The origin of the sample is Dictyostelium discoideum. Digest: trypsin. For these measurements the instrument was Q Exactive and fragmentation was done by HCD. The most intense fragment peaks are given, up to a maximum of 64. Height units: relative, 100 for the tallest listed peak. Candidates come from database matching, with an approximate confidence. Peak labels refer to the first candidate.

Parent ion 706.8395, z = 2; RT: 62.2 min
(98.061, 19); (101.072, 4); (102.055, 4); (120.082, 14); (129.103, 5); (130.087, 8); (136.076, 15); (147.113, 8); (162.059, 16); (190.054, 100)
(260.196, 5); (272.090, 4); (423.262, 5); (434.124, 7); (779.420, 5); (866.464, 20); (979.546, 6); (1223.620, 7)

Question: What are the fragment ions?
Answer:
147.113 y1 +K
260.196 y2 +I
423.262 y3 +Y
866.464 y7
979.546 y8 +I
1223.620 y10 +ED
190.054 b1 +(+42.01)-M(+15.99)
434.124 b3 +ED
129.103 y1-H2O
130.087 y1-NH3
162.059 a1
101.072 immonium Q
102.055 immonium E
136.076 immonium Y

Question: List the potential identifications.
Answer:
1) (+42.01)-M(+15.99)EDISLDQYIK (0.99)

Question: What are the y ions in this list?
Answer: y1, y2, y3, y7, y8 and y10.